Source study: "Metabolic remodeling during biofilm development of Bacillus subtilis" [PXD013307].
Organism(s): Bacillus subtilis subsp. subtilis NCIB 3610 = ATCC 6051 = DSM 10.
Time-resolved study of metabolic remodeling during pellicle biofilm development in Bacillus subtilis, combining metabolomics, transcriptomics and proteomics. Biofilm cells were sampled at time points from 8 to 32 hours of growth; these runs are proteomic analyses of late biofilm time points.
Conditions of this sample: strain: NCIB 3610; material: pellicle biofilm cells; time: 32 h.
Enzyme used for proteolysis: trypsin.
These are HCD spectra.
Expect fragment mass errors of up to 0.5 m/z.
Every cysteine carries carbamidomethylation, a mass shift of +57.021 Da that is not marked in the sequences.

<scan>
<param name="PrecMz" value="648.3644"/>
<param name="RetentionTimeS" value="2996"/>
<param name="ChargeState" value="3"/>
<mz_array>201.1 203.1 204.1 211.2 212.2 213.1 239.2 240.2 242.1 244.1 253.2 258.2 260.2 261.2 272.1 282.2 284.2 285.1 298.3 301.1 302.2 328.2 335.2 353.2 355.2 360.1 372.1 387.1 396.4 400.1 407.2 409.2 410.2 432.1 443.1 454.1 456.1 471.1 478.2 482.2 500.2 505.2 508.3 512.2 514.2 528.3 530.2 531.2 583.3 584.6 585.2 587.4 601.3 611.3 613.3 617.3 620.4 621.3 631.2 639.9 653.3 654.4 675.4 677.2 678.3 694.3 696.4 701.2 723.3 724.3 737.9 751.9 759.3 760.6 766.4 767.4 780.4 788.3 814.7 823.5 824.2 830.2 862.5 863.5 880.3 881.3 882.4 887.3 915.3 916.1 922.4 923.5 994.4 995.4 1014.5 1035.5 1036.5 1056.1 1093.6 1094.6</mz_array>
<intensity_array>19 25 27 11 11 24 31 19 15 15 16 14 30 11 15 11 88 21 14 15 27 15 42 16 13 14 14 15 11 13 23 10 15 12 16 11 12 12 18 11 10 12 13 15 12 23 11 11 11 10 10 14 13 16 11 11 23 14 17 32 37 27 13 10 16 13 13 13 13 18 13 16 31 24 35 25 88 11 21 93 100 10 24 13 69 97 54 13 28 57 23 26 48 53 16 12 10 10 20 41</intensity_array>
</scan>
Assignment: IAISGGGTGGHIYPALAFIK
Assignment confidence: very high, 99%
Mods: none
Chemical formula: C91H143N23O24
Calculated monoisotopic mass: 1942.0676 Da
Intensity explained: 14%
Bond coverage: 8 of 19
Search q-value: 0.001
Source protein: UDP-N-acetylglucosamine--N-acetylmuramyl-(pentapeptide) pyrophosphoryl-undecaprenol N-acetylglucosamine transferase (murG, P37585)
Observed mass: 1942.071 Da
Order not shown by the fragments: I1-A2, S4-H11, P14-L16, I19-K20
Ions assigned:
mz,ion
260.2,y2
407.2,y3
478.2,y4
759.3,y7
922.4,y8
1035.5,y9
823.5,y17²⁺
880.3,y18²⁺
298.3,b3